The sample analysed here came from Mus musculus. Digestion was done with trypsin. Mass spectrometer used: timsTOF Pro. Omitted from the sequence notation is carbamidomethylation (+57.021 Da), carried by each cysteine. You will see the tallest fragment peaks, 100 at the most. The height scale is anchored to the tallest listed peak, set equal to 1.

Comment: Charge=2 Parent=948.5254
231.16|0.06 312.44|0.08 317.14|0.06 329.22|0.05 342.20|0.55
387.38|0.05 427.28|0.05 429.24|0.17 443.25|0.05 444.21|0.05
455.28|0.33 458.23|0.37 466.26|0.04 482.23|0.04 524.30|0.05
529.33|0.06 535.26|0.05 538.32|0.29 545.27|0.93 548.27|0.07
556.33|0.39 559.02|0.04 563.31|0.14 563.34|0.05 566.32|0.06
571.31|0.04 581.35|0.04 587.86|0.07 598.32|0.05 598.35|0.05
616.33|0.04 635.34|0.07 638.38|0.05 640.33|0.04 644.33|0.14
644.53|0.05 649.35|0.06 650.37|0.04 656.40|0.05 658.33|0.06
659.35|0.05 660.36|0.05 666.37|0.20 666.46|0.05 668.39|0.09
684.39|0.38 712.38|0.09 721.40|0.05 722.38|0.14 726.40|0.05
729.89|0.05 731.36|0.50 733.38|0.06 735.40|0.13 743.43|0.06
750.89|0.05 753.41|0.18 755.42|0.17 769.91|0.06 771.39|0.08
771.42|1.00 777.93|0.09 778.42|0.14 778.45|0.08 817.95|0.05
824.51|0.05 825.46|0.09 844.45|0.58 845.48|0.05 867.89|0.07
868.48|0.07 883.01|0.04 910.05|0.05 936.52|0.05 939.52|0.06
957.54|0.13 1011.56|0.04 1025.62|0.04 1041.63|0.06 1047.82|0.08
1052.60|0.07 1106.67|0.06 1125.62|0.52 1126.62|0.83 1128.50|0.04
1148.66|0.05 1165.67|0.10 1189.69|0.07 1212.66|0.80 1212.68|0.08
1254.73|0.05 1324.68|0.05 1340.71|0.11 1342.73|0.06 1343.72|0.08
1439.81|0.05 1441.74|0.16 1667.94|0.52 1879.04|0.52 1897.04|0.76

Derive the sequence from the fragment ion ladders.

At charge 2+, a precursor m/z of 948.5254 gives a neutral mass of 1895.036 Da.

y series read C-terminus first; origin at water plus a proton (19.018):
y? 458.23: +439.21 = an unread stretch
y? 545.27: +87.04 = S
y? 644.33: +99.06 = V
y? 731.36: +87.03 = S
y? 844.45: +113.09 = L/I
y? 957.54: +113.09 = L/I
y? 1125.62: +168.08 = a gap that may be A + P (this step gives no order)
y? 1212.66: +87.04 = S
y? 1340.71: +128.05 = Q
y? 1441.74: +101.03 = T
Subtracting the last y ion from MH+: 454.30 = an unread stretch

b ladder, read from the N-terminal end, beginning with a proton (1.007):
b? 342.20: +341.19 = an unread stretch
b? 455.28: +113.08 = L/I
b? 556.33: +101.05 = T
b? 684.39: +128.06 = Q
b? 771.42: +87.03 = S
b? 868.48: +97.06 = P
b? 939.52: +71.04 = A
b? 1052.60: +113.08 = L/I
b? 1165.67: +113.07 = L/I

Combined: <gap 341.19>LTQSPALLSVS<gap 439.21>. These steps give only the mass of each gap. L stands for leucine or isoleucine, which have the same mass.

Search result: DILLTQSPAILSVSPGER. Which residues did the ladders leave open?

341.19 Da is DIL, whose residues add up to 341.195.
439.21 Da is PGER, whose residues add up to 439.218.
Peptide mass: 1895.036 Da (calculated).

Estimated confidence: 99%
Assignments:
317.14 int(TQS)
342.20 b3
455.28 b4
458.23 y4
538.32 b5-H2O
545.27 y5
556.33 b5
563.31 y11++
598.32 y12-NH3++
644.33 y6
666.37 b6-H2O
684.39 b6
712.38 y14-H2O++
721.40 y14++
731.36 y7
743.43 a7
753.41 b7-H2O
771.42 b7
777.93 y15++
825.46 y16-H2O++
844.45 y8
868.48 b8
939.52 b9
957.54 y9
1011.56 y10-NH3
1052.60 b10
1125.62 y11
1148.66 b11-NH3
1165.67 b11
1212.66 y12
1340.71 y13
1441.74 y14
1667.94 y16